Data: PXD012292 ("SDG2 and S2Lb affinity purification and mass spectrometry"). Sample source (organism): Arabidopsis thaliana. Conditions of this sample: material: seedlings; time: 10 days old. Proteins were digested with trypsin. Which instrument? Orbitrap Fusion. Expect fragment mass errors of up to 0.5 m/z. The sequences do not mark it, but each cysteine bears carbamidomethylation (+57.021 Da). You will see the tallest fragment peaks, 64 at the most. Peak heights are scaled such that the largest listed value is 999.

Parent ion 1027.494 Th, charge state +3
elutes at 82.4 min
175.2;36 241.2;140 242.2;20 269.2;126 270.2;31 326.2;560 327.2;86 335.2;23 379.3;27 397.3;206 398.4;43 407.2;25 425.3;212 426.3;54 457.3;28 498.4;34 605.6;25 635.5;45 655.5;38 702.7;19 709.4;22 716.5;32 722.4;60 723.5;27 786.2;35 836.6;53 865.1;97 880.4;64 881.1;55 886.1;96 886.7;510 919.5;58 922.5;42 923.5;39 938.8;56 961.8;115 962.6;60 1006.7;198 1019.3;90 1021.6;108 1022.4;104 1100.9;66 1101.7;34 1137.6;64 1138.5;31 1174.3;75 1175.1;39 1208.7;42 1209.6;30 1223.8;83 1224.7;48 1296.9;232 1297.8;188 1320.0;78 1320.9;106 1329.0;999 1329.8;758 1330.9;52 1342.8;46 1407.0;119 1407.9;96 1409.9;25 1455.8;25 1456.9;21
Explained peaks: 175.2 is y1 +R; 335.2 is y2 +C; 498.4 is y3 +Y; 722.4 is y5 +SH; 922.5 is y7 +SL; 1137.6 is y9 +NT; 1208.7 is y10 +A; 655.5 is y11++ +T; 786.2 is y14++ +GGF; 836.6 is y15++ +T; 1100.9 is y19++; 1174.3 is y20++ +M[Oxidation]; 1329.0 is y23++ +PIV; 1407.0 is y25++ +GV; 269.2 is b2 +[Delta:H(2)C(2)]-EL; 326.2 is b3 +G; 425.3 is b4 +V; 1296.9 is b11; 1409.9 is b12 +L; 886.7 is b16++; 407.2 is b4-H2O; 716.5 is b7-H2O; 241.2 is a2; 397.3 is a4; 1223.8 is y21++ or b23++; 1021.6 is parent-H2O+++; 426.3 is b4 isotope; 723.5 is y5 isotope; 1138.5 is y9 isotope; 1209.6 is y10 isotope; 1297.8 is b11 isotope
Proposed peptide: [Delta:H(2)C(2)]-ELGVPIVM[Oxidation]HDYLTGGFTANTSLSHYCR
ID confidence: 80%
Could also be: [Delta:H(2)C(2)]-ELGVPIVMH[Oxidation]DYLTGGFTANTSLSHYCR (5%)
The fragments leave the site open.
From protein: Ribulose bisphosphate carboxylase large chain (rbcL, O03042) | Precursor neutral mass: 3079.460 Da